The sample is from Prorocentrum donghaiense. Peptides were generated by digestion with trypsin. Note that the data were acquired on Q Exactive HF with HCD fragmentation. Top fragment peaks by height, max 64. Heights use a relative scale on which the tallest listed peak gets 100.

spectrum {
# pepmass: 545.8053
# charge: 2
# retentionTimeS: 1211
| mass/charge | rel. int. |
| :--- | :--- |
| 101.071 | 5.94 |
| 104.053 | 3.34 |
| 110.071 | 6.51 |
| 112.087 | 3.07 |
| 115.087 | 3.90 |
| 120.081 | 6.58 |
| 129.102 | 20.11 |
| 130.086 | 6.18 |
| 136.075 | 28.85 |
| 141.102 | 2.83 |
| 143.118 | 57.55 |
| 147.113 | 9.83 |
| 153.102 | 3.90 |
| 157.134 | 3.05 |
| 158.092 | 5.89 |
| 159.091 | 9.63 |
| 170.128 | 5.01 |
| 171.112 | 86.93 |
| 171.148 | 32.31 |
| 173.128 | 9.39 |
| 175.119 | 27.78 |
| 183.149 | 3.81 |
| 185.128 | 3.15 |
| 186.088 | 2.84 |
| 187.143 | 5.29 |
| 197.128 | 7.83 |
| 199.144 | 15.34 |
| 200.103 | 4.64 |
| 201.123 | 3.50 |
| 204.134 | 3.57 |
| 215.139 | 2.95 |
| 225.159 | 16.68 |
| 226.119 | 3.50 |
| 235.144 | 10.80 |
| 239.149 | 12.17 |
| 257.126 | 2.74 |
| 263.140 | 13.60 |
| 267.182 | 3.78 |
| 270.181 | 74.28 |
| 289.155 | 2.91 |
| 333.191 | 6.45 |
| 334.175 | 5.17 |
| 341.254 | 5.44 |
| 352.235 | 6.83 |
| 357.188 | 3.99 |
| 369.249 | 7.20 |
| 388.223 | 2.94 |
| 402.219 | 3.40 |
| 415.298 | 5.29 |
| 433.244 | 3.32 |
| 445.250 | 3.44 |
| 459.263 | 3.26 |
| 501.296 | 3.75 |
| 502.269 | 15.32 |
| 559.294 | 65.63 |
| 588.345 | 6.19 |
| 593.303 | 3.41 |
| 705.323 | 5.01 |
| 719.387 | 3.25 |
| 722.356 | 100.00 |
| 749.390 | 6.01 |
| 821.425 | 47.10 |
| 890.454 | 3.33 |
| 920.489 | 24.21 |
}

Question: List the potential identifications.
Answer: {"AVVVYGGAQAR": 0.99}

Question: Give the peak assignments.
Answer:
mz,ion
101.071,immonium Q
112.087,immonium R-NH3
136.075,immonium Y
143.118,a2+
153.102,b2-H2O+
158.092,y1-NH3+
171.112,b2+
171.148,VV-CO internal
175.119,y1+
186.088,GGA internal
199.144,VV internal
200.103,AQ internal
235.144,VY-CO internal
257.126,GAQ internal
263.140,VY internal
270.181,b3+
341.254,a4+
357.188,y3-NH3+
369.249,b4+
445.250,y4+
502.269,y5+
559.294,y6+
705.323,y7-NH3+
722.356,y7+
821.425,y8+
920.489,y9+

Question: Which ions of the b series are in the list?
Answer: b2, b3 and b4.

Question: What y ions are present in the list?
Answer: y1, y4, y5, y6, y7, y8 and y9.

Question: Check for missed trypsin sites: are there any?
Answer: Missed cleavages: none.

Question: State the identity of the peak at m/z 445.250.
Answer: m/z 445.250 is due to y4+, that is, the last 4 residues (AQAR), charge 1+.